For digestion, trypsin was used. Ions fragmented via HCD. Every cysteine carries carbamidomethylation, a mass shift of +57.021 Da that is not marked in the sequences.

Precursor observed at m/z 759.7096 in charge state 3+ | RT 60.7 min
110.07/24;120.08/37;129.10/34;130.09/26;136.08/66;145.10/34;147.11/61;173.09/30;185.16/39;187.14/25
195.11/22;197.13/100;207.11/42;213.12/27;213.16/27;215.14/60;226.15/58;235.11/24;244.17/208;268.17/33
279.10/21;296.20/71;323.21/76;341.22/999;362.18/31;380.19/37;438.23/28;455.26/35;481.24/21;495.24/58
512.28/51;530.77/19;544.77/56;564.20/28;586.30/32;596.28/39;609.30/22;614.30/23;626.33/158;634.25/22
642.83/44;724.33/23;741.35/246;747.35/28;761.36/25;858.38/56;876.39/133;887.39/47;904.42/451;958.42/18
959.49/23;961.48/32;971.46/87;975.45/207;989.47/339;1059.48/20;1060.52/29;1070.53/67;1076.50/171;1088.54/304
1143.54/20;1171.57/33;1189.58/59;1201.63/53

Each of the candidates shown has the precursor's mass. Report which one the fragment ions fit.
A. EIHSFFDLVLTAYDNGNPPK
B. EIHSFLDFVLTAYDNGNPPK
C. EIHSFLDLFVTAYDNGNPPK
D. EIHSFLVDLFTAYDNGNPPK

A

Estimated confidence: 99%
Peak identities:
y3	341.22
y8	904.42
b8	989.47
b9	1088.54
y7	741.35
y2	244.17
y9	975.45
y10	1076.50
y6	626.33
b7	876.39
b8-H2O	971.46
y3-H2O	323.21
b9-H2O	1070.53
imm. Y	136.08
y1	147.11
a2	215.14
y11	1189.58
b8++	495.24
y2-H2O	226.15
b9++	544.77
b7-H2O	858.38
b10	1201.63
y5	512.28
y8-NH3	887.39
b11-H2O++	642.83
SF-CO internal	207.11
LV-CO internal	185.16
b5-H2O	596.28
imm. F	120.08
b3	380.19
y4	455.26
TA-CO internal	145.10
y1-H2O	129.10
y11-H2O	1171.57
a8	961.48
y11-H2O++	586.30
b3-H2O	362.18
TA internal	173.09
y4-NH3	438.23
LV internal	213.16
y1-NH3	130.09
b6	761.36
imm. H	110.07
SF internal	235.11
y7-NH3	724.33
b5	614.30
PP internal	195.11
y6-NH3	609.30
YD internal	279.10
y10-NH3	1059.48
y9-NH3	958.42